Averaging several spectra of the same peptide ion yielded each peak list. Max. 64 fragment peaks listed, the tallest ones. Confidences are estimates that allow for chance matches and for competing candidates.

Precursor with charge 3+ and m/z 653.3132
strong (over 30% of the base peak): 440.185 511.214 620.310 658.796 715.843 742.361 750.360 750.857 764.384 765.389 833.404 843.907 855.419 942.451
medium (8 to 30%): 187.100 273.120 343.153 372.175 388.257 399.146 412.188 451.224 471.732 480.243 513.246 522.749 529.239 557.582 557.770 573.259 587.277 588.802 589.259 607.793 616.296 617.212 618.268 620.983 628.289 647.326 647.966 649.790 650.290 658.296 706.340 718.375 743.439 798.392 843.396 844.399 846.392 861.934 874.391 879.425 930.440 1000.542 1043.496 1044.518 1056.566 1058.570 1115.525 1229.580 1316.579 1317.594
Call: EAAWAISN(deam)ATSGGSHEQIK [99%]
Calculated monoisotopic mass: 1956.9177 Da | Matched intensity: 48% | Bond coverage: 12 of 18
Matched peaks: y3 = 388.257; b4-H2O = 440.185; y9 2+ = 471.732; b5-H2O = 511.214; y10-H2O 2+ = 513.246; b5 = 529.239; y11 2+ = 557.770; prec-H2O 3+ = 647.326; y13-H2O 2+ = 649.790; y13-NH3 2+ = 650.290; y13 2+ = 658.796; y14-H2O 2+ = 706.340; y15-NH3 2+ = 742.361; y15 2+ = 750.857; y7 = 798.392; y16 2+ = 843.907; b8 = 844.399; y8 = 855.419; y17 2+ = 879.425; y9 = 942.451; y10 = 1043.496; y12 = 1229.580; y13 = 1316.579

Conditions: Material from Zea mays was analysed. Fragmentation | CID.